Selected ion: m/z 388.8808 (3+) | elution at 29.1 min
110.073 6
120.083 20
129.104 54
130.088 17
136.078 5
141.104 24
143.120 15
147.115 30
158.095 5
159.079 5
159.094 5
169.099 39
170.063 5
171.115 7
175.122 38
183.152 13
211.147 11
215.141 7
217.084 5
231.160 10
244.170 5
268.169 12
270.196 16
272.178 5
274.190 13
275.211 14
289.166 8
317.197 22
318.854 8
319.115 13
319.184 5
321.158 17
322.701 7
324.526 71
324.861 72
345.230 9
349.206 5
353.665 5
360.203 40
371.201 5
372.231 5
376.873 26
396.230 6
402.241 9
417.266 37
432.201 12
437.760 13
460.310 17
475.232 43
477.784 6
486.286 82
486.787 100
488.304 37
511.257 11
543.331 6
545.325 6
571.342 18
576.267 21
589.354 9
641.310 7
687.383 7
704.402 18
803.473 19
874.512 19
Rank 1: RIFATTDANR
Estimated confidence: firm, 99%
Next best: nothing close
Modifications: none
Monoisotopic mass: 1163.6047 Da
Mass error: +13.6 ppm
Intensity explained: 24%
Bond coverage: 8 of 9
Neutral mass: 1163.621 Da
Order not fixed by the main ion series: R1-I2
Fragment annotation:
y1: 175.122
y2: 289.166
y3: 360.203
y4: 475.232
b2: 270.196
b3: 417.266
b4: 488.304
b5: 589.354
y1-NH3: 158.095
b5-H2O: 571.342
a4: 460.310
imm(F): 120.083

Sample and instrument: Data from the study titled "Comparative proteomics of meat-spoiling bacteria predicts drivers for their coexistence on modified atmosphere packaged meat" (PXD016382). Experimental condition: material: bacterial cells; medium: meat simulation medium; time: exponential growth phase. Protease: trypsin. MS instrument: Q Exactive HF-X | fragmentation: HCD.